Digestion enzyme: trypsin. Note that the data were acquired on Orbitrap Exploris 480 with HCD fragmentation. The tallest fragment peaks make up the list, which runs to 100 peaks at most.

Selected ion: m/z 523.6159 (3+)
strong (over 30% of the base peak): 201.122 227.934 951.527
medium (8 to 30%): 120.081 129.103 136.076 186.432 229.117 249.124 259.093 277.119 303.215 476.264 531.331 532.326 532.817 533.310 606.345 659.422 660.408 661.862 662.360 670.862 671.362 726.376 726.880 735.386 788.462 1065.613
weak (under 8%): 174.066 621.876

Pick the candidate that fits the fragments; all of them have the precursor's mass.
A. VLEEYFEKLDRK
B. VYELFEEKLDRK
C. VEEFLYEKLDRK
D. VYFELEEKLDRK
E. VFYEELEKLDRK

Choice C (VEEFLYEKLDRK).

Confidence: firm
Fragment annotation: 120.081 F immonium, 129.103 y1-H2O, 136.076 Y immonium, 201.122 a2, 229.117 b2, 249.124 internal EF-CO, 259.093 internal EE, 277.119 internal EF, 303.215 y2, 476.264 y7^2, 531.331 y4, 532.817 y8^2, 606.345 y9^2, 659.422 y5, 661.862 y10-H2O^2, 662.360 y10-NH3^2, 670.862 y10^2, 671.362 y10^2 isotope, 726.376 y11-H2O^2, 726.880 y11-NH3^2, 735.386 y11^2, 788.462 y6, 951.527 y7